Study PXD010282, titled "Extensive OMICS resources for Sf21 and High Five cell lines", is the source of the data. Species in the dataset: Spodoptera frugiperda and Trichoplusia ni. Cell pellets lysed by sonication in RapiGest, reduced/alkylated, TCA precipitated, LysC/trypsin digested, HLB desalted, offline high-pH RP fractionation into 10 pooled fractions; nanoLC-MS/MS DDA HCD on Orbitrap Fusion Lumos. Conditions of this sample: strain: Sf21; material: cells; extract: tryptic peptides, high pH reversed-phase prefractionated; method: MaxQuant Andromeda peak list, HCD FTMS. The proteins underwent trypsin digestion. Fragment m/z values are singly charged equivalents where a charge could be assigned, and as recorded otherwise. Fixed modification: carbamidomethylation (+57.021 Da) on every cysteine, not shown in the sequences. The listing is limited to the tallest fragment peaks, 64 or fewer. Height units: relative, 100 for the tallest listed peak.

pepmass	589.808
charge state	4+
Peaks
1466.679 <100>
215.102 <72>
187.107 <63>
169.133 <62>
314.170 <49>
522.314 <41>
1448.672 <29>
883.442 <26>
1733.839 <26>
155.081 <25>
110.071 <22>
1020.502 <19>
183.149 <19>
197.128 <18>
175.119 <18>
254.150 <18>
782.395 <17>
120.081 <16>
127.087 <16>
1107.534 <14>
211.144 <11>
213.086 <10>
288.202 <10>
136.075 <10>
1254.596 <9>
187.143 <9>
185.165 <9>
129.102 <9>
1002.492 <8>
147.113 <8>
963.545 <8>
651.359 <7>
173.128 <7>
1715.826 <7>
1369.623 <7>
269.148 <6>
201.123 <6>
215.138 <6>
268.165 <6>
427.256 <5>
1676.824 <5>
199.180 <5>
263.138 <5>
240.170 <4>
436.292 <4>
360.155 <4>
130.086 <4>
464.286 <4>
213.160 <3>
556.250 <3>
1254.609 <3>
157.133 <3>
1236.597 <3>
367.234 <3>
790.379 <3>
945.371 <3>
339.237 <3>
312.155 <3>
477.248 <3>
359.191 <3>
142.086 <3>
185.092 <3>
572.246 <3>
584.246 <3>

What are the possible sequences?
1. DVVLPVGPLPDFSHTMEPHLR [very strong]

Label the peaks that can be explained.
175.119: y1 | 288.202: y2 | 522.314: y4 | 651.359: y5 | 782.395: y6 | 883.442: y7 | 1020.502: y8 | 1107.534: y9 | 1254.609: y10 | 1369.623: y11 | 1466.679: y12 | 790.379: y13++ | 1676.824: y14 | 1733.839: y15 | 215.102: b2 | 314.170: b3 | 427.256: b4 | 1002.492: y8-H2O | 1236.597: y10-H2O | 1448.672: y12-H2O | 1715.826: y15-H2O | 187.107: a2 | 127.087: int GP-CO | 155.081: int GP | 169.133: int PV-CO | 183.149: int LP-CO | 185.092: int PD-CO | 185.165: int VL-CO | 197.128: int PV | 211.144: int LP | 213.086: int PD | 213.160: int VL | 254.150: int PVG | 268.165: int GPL | 360.155: int PDF | 367.234: int LPVG | 464.286: int PVGPL | 477.248: int EPHL | 584.246: int PDFSH | 110.071: H immonium | 120.081: F immonium

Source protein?
Ribosome assembly factor mrt4 (LOC118277504, A0A2H1W034, Spodoptera frugiperda), residues 134 to 154.